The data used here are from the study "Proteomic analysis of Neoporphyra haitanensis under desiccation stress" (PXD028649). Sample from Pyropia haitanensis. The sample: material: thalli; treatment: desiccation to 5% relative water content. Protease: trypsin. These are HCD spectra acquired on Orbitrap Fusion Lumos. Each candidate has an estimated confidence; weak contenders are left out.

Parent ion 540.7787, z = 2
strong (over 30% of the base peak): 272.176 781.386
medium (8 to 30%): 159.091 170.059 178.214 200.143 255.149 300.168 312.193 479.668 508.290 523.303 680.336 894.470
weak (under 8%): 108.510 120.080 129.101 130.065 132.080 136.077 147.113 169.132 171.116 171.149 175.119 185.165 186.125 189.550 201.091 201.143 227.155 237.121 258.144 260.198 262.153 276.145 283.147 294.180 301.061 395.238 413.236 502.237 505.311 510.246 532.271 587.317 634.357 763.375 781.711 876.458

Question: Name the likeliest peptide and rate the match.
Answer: WLTGDFVSR
Conf.: confident
Close rivals: none

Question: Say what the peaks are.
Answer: 175.12 y1 | 262.15 y2 | 508.29 y4 | 680.34 y6 | 781.39 y7 | 894.47 y8 | 300.17 b2 | 763.38 y7-H2O | 876.46 y8-H2O | 272.18 a2 | 532.27 p-NH3++ | 120.08 imm(F) | 159.09 imm(W)